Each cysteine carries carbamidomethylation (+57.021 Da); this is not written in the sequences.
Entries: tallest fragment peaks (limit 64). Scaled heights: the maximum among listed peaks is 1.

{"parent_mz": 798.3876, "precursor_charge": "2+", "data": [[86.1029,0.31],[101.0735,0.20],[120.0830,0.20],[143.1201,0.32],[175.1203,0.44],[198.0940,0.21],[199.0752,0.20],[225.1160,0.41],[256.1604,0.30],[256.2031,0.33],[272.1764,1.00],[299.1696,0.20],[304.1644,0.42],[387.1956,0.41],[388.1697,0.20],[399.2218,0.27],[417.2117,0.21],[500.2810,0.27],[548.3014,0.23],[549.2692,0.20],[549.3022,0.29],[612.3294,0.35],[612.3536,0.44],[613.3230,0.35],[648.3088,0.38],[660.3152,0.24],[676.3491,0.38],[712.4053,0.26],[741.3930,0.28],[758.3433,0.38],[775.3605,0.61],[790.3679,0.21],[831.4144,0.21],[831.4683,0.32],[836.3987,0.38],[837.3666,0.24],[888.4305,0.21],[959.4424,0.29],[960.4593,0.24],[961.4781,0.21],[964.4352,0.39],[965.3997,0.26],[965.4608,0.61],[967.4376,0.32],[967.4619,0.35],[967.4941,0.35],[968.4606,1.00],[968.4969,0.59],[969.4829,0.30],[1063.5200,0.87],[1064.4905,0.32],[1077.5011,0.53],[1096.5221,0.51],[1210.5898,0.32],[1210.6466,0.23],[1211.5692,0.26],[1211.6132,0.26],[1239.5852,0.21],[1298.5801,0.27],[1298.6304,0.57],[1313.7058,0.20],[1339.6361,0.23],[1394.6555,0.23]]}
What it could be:
1. GLQSFVQCQPFER (probable)
Modifications: only the fixed ones
Chemical formula: C70H106N20O21S
Calculated monoisotopic mass: 1594.7562 Da
Precursor mass error: +2.8 ppm
Backbone bonds with an ion: 7 of 12
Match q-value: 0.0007
Protein match: E3 ubiquitin-protein ligase HUWE1 (HUWE1, Q7Z6Z7)
Protein's organism: Homo sapiens
Measured neutral mass: 1594.761 Da
Residues whose order the peaks leave open: G1-Q3, Q7-C8, Q9-F11
Identified fragments: 1063.5200 -> y8; 175.1203 -> y1; 304.1644 -> y2; 964.4352 -> y7; 676.3491 -> y5; 143.1201 -> a2; 1210.5898 -> y9; 299.1696 -> b3; 120.0830 -> immonium F

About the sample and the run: The sample originates from Homo sapiens. Proteolytic enzyme: trypsin. Note that the instrument was TripleTOF 5600.